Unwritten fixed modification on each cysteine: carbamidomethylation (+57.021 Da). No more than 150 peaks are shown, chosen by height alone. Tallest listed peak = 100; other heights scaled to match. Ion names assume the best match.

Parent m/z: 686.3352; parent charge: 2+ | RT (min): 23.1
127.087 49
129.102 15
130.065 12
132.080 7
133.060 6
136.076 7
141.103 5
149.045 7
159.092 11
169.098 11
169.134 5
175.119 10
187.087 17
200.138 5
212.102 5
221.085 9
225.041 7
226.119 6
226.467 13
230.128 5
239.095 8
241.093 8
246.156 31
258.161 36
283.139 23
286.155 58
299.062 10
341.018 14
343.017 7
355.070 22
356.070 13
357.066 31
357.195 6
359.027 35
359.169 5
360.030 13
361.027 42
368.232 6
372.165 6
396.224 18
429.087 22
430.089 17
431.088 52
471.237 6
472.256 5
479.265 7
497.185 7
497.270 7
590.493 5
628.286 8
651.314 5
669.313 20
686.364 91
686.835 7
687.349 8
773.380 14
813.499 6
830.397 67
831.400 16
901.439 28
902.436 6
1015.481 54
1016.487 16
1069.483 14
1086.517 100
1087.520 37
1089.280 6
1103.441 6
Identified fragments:
ion	m/z
y11	1086.517
y8	830.397
b2	286.155
y10	1015.481
y11 M+1	1087.520
a2	258.161
y2	246.156
y9	901.439
y6-NH3	669.313
y8 M+1	831.400
y10 M+1	1016.487
y7	773.380
y11-NH3	1069.483
imm. W	159.092
y1	175.119
y12-NH3++	628.286
y9 M+1	902.436
internal WAN	372.165
b3	357.195
b4	471.237
Call: VWANAGSPEVDAR
Assignment confidence: confident, 99%
Modified residues: none | Share of listed intensity explained: 44% | Cleavages seen: 7 of 12 | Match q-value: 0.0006 | Observed mass: 1370.656 Da

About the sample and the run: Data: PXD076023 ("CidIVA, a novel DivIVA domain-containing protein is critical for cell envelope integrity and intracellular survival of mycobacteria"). Recorded for this sample: organism: Mycobacterium smegmatis; material: cell lysate immunoprecipitate; treatment: anti-FLAG pull-down; time: 12 h growth. Digestion protease: trypsin. Data were collected with HCD fragmentation on orbitrap.